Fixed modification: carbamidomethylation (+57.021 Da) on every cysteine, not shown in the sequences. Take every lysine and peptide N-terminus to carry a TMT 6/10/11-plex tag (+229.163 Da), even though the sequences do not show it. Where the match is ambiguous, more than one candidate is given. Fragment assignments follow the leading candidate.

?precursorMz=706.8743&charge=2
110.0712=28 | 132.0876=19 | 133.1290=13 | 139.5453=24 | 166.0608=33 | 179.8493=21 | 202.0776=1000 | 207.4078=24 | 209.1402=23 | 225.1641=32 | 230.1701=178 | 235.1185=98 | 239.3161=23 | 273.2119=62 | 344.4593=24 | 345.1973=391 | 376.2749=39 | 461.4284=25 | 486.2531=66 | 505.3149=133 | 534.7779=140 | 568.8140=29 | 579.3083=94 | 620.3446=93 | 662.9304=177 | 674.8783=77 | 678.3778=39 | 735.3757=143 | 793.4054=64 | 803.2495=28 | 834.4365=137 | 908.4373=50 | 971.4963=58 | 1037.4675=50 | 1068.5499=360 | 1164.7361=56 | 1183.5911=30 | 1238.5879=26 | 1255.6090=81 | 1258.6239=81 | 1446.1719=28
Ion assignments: y1 at 376.2749; y2 at 505.3149; y3 at 620.3446; y4 at 735.3757; y5 at 834.4365; y6 at 971.4963; y6²⁺ at 486.2531; y7 at 1068.5499; y7²⁺ at 534.7779; b1 at 345.1973; b3 at 579.3083; b4 at 678.3778; b5 at 793.4054; b6 at 908.4373; b7 at 1037.4675; internal PH at 235.1185; immonium H at 110.0712; tag ion at 230.1701
Suggested sequence: DPHVDDEK
Reliability: 0.99
Modified residues: only the fixed ones | Calculated monoisotopic mass: 1411.7349 Da | Mass error: -0.6 ppm | Cleavages seen: 7 of 7 | Protein: Alpha/beta fold hydrolase (EU348_15485, A0A411DQ61) | Location: 110-117

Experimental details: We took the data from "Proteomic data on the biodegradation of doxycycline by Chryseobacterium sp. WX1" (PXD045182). Organism(s): Chryseobacterium sp. P567. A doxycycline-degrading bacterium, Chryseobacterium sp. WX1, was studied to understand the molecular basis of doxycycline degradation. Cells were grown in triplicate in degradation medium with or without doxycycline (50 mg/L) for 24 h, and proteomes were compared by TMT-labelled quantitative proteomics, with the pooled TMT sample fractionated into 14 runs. Sample details: strain: WX1; material: cells; time: 24 h; medium: doxycycline degradation medium. The proteins underwent trypsin digestion. Which instrument and fragmentation? Orbitrap Exploris 480 and HCD.